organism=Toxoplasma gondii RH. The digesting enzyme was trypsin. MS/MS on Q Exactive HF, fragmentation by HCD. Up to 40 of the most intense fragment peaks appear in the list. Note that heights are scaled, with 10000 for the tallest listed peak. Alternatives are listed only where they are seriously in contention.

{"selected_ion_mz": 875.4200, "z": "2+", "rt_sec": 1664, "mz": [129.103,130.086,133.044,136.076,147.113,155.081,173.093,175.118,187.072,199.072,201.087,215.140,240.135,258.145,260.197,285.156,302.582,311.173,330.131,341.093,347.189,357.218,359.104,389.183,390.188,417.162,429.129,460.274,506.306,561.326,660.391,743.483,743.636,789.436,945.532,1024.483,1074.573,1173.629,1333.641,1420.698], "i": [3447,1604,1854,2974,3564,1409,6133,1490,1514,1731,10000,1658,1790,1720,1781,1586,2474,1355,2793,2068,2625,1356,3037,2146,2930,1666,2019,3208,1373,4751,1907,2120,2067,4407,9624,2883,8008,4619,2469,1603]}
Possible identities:
* AEESC(cam)VEGVEVTLAEK	90%
PTMs: carbamidomethylation on C5 | Molecular formula: C72H120N18O30S | Monoisotopic mass: 1748.8138 Da | Mass error: +6.6 ppm | Bond coverage: 12 of 15 | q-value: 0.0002 | Order not shown by the fragments: A1-E2, G8-V9, A14-E15
Fragment assignments: 201.087 = b2, 945.532 = y9, 1074.573 = y10, 173.093 = a2, 561.326 = y5, 1173.629 = y11, 789.436 = y7, 147.113 = y1, 129.103 = y1-H2O, 460.274 = y4, 330.131 = b3, 347.189 = y3, 1333.641 = y12, 660.391 = y6, 133.044 = C(cam) immonium, 258.145 = y2-H2O, 417.162 = b4, 215.140 = TL internal, 130.086 = y1-NH3, 1420.698 = y13, 187.072 = EG internal